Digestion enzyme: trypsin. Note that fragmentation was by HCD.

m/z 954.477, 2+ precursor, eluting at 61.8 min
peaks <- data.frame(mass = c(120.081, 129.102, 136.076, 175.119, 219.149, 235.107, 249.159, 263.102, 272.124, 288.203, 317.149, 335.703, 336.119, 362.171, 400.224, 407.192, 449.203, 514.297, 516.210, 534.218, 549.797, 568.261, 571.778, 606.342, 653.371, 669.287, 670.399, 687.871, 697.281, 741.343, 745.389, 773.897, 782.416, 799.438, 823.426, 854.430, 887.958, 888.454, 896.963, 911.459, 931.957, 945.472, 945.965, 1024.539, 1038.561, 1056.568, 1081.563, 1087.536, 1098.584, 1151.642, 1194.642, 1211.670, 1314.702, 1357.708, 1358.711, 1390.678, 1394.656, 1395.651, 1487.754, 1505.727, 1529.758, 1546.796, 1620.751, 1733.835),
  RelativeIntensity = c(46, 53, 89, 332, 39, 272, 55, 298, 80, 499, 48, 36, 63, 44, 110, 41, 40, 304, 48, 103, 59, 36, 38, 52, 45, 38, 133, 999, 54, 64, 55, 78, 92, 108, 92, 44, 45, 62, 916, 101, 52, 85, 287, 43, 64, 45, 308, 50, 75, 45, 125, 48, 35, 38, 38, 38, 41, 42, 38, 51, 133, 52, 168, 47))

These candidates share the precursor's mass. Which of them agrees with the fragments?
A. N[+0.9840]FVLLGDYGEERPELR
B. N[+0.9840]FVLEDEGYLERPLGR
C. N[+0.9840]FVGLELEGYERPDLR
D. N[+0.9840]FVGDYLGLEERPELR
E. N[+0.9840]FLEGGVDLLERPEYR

N[+0.9840]FVGDYLGLEERPELR, candidate D. Count the b and y ions that match: 14 for A, 8 for B, 12 for C, 22 for D and 5 for E.

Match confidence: 99%
Peak labels:
* 175.119 = y1
* 288.203 = y2
* 514.297 = y4
* 670.399 = y5
* 799.438 = y6
* 1098.584 = y9
* 549.797 = y9(2+)
* 1211.670 = y10
* 606.342 = y10(2+)
* 687.871 = y11(2+)
* 745.389 = y12(2+)
* 1546.796 = y13
* 773.897 = y13(2+)
* 823.426 = y14(2+)
* 896.963 = y15(2+)
* 263.102 = b2
* 362.171 = b3
* 534.218 = b5
* 697.281 = b6
* 1394.656 = b12
* 1620.751 = b14
* 1733.835 = b15
* 653.371 = y5-NH3
* 782.416 = y6-NH3
* 911.459 = y7-NH3
* 1024.539 = y8-NH3
* 1081.563 = y9-NH3
* 1194.642 = y10-NH3
* 1357.708 = y11-NH3
* 1529.758 = y13-NH3
* 887.958 = y15-H2O(2+)
* 888.454 = y15-NH3(2+)
* 516.210 = b5-H2O
* 235.107 = a2
* 669.287 = a6
* 945.472 = parent-H2O(2+)
* 945.965 = parent-NH3(2+)
* 272.124 = internal-VGD
* 336.119 = internal-GDY
* 449.203 = internal-GDYL
* 120.081 = F immonium
* 136.076 = Y immonium
* 1358.711 = y11-NH3 M+1
* 1395.651 = b12 M+1